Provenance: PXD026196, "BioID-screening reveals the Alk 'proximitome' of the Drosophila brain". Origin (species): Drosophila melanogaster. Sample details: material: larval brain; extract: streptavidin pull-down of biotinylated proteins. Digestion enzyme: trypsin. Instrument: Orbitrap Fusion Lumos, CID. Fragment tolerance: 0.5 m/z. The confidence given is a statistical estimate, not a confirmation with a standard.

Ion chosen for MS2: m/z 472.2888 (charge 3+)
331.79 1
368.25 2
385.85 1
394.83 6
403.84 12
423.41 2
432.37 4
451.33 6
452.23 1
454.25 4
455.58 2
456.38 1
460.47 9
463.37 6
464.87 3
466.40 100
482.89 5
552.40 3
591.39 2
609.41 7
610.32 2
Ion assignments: 451.33 (y1 +K(tmtpro)), 552.40 (y2 +T), 609.41 (y3 +G), 432.37 (b7²⁺), 394.83 (b6-H2O²⁺), 403.84 (b6²⁺ or y6-H2O²⁺), 466.40 (prec-H2O³⁺), 452.23 (y1 M+1), 610.32 (y3 M+1)
Proposed sequence: K(tmtpro)ASGSAGTK(tmtpro)
How sure: toss-up
Alternative assignments: (tmtpro)-KASGSAGTK(tmtpro) - toss-up
Measured neutral mass: 1413.845 Da